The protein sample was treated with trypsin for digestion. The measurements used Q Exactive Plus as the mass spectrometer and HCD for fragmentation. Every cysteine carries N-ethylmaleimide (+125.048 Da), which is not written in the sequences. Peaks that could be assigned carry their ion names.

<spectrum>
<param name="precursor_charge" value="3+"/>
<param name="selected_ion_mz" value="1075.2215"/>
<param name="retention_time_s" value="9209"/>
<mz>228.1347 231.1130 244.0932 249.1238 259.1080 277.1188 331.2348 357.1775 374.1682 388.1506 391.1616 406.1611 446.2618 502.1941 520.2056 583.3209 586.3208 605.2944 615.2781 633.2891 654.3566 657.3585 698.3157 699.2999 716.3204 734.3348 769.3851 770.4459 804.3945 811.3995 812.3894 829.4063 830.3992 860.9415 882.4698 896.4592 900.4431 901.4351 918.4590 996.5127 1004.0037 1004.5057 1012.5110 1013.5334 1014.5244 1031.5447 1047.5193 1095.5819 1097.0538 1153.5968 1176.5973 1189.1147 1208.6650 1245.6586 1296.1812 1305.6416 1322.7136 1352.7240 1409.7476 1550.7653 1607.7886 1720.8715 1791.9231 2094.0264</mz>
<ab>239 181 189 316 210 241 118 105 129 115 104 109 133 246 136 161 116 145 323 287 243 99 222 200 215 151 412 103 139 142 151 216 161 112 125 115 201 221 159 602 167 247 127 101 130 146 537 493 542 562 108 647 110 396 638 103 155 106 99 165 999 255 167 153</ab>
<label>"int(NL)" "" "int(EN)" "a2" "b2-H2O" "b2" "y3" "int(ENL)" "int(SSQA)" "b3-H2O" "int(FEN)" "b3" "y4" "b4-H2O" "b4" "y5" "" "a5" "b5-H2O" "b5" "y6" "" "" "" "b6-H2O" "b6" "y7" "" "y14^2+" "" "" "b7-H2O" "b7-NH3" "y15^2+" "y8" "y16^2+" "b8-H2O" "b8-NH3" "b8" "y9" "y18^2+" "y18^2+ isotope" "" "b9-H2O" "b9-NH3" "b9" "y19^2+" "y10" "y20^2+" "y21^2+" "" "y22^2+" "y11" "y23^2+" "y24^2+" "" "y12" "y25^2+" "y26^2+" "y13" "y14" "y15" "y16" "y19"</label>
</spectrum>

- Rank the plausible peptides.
  EFENLTLALVSSQAIGCNIVNIDAHDLAK - secure, 99%

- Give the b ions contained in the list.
  b2, b3, b4, b5, b6, b8 and b9.

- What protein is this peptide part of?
  SD23213p (Fim-RD, D0IQI3), residues 196 to 224 (not unique: other genes encoding it, 2).

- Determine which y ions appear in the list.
  y3, y4, y5, y6, y7, y8, y9, y10, y11, y12, y13, y14, y15, y16, y18, y19, y20, y21, y22, y23, y24, y25 and y26.